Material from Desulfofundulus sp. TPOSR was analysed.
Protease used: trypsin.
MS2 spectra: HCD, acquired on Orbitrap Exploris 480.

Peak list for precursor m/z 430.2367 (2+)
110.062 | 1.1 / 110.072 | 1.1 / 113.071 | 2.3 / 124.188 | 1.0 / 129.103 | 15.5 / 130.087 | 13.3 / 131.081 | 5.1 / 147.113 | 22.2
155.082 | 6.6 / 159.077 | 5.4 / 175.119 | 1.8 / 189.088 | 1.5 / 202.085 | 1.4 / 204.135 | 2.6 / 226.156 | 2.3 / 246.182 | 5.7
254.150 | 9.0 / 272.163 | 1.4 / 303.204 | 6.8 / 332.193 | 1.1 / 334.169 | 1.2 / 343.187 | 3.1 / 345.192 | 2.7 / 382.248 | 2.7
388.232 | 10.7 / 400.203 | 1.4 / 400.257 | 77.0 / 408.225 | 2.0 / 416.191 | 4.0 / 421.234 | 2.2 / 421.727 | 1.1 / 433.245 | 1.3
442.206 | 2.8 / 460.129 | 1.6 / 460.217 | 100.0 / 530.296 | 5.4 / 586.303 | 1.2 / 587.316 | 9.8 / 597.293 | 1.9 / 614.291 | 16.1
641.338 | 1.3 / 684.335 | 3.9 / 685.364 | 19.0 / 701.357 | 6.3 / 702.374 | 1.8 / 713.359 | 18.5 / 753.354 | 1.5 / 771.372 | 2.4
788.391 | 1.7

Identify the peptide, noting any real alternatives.
TSRDPGVK (99%)

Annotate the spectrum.
y1-18 at 129.103, y1-17 at 130.087, y1 at 147.113, internal-PG at 155.082, b2 at 189.088, y2 at 246.182, internal-PGV at 254.150, y3 at 303.204, b3 at 345.192, y4-18 at 382.248, y4 at 400.257, precursor-18^2+ at 421.234, precursor-17^2+ at 421.727, b4-18 at 442.206, b4 at 460.217, b6 at 614.291, a7 at 685.364, b7 at 713.359

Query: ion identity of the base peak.
m/z 460.217 = b4; the first 4 residues (TSRD), charge 1+.